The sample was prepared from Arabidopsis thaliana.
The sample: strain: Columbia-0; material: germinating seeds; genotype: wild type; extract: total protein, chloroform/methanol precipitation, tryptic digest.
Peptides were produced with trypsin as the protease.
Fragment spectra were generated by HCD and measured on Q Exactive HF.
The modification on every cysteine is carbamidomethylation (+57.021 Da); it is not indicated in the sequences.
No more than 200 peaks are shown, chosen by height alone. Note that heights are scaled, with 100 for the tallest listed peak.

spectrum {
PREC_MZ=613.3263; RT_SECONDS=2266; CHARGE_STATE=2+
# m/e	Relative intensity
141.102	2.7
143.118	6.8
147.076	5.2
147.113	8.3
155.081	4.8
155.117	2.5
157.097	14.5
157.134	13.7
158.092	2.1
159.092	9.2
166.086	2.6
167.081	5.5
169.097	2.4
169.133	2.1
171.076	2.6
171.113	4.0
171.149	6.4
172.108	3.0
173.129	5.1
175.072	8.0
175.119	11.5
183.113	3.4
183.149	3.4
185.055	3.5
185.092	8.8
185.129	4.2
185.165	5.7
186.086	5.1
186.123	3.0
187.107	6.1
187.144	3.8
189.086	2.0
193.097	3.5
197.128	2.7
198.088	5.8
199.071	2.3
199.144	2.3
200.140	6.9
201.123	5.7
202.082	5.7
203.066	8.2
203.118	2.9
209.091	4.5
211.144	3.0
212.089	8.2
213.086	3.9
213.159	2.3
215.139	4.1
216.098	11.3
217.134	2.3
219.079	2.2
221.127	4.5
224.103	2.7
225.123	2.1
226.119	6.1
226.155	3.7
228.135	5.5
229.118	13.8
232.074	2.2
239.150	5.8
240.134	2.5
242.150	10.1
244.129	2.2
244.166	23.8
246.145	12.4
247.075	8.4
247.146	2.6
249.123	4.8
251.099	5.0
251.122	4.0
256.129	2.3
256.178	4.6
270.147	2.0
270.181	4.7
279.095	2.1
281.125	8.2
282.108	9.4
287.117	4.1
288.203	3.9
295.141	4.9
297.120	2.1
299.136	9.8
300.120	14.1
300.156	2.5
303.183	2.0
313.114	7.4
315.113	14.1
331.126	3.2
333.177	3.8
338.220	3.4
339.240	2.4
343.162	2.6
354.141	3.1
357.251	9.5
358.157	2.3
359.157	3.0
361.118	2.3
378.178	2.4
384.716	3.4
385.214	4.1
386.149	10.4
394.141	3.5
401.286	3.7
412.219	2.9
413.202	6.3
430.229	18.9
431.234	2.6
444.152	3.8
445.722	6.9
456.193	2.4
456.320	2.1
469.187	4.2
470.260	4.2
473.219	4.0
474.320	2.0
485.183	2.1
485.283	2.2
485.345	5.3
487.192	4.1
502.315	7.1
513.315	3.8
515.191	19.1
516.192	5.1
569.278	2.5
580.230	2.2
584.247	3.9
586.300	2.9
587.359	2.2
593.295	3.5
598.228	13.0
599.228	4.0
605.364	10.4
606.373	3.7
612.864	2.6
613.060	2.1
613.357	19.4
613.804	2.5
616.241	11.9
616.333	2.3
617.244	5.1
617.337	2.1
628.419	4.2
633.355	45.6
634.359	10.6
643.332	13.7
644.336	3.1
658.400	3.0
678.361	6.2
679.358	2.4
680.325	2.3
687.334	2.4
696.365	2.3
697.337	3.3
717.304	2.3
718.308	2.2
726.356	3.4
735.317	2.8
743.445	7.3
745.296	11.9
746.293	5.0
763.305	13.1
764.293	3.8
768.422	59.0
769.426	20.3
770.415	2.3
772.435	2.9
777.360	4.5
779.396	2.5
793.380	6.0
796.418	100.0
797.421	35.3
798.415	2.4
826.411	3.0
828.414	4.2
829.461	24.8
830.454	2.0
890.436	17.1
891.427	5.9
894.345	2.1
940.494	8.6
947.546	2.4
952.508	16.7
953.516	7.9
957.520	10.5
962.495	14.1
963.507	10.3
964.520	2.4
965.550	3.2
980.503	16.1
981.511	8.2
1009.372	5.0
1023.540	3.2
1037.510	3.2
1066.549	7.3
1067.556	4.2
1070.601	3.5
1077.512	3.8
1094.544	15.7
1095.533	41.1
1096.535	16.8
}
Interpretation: VRVFMYPSNI [0.99]
Chemical formula: C57H88N14O14S; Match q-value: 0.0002; Residues whose order the peaks leave open: V1-R2, V3-F4
Peaks accounted for: 228.135 is y2-H2O; 229.118 is y2-NH3; 239.150 is b2-NH3; 246.145 is y2; 247.146 is y2 isotope; 256.178 is b2; 281.125 is int PSN-H2O; 299.136 is int PSN; 333.177 is y3; 338.220 is b3-NH3; 412.219 is y4-H2O; 413.202 is y4-NH3; 430.229 is y4; 431.234 is y4 isotope; 474.320 is a4; 485.283 is b4-NH3; 502.315 is b4; 593.295 is y5; 605.364 is a5; 606.373 is a5 isotope; 616.333 is b5-NH3; 633.355 is b5; 634.359 is b5 isotope; 768.422 is a6; 769.426 is a6 isotope; 779.396 is b6-NH3; 796.418 is b6; 797.421 is b6 isotope; 952.508 is a8; 953.516 is a8 isotope; 962.495 is b8-H2O; 963.507 is b8-H2O isotope; 980.503 is b8; 981.511 is b8 isotope; 1066.549 is a9; 1067.556 is a9 isotope; 1077.512 is b9-NH3; 1094.544 is b9